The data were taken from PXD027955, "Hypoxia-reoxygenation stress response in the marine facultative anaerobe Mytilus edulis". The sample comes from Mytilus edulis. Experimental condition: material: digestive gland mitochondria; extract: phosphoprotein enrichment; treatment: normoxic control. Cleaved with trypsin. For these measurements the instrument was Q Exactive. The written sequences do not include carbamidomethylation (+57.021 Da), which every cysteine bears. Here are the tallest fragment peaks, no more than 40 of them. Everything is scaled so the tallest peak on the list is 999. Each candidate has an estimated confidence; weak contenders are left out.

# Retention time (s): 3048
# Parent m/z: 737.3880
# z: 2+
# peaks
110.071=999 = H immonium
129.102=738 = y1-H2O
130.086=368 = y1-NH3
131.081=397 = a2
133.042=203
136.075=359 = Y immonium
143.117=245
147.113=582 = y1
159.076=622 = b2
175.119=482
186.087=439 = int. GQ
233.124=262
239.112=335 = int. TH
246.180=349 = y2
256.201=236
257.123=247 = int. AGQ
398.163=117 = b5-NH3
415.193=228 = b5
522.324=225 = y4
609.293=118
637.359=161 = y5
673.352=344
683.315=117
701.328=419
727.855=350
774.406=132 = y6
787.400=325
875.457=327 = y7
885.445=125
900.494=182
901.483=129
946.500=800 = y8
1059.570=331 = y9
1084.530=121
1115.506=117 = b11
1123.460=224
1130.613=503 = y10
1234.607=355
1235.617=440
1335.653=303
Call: SAGQALATHDYIVK
How sure: 0.99
Calculated monoisotopic mass: 1472.7623 Da | Error: -0.6 ppm | Share of listed intensity explained: 63% | Backbone bonds with an ion: 11 of 13 | Source protein: Endoplasmic reticulum-Golgi intermediate compartment protein 1 (MEDL_16667, A0A8S3RAE5) | Species: Mytilus edulis | Measured neutral mass: 1472.761 Da